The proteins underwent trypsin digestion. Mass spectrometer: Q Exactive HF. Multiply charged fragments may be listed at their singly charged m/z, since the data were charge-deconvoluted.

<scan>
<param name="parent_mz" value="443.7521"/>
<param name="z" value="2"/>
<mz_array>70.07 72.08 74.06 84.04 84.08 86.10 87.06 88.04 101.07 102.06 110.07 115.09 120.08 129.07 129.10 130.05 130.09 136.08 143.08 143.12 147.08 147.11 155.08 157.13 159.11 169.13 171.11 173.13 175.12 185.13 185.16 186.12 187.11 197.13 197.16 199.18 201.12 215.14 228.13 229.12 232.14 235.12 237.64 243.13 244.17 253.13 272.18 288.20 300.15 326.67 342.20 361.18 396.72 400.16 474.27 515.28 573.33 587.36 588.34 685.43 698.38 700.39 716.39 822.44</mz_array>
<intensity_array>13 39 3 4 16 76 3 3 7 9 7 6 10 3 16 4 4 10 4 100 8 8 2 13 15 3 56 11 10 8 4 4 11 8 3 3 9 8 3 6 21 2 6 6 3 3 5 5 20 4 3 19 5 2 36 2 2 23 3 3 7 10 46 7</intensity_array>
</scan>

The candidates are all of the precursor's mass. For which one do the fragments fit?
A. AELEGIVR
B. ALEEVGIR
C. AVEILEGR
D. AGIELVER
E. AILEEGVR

C

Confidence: confident
Fragment assignments: 72.08: imm V | 84.04: imm E-H2O | 86.10: imm L/I | 102.06: imm E | 143.12: a2 | 171.11: b2 | 175.12: y1 | 201.12: int VE-CO | 215.14: int EI-CO | 229.12: int VE | 232.14: y2 | 237.64: y4++ | 243.13: int EI | 300.15: b3 | 361.18: y3 | 474.27: y4 | 587.36: y5 | 698.38: y6-H2O | 716.39: y6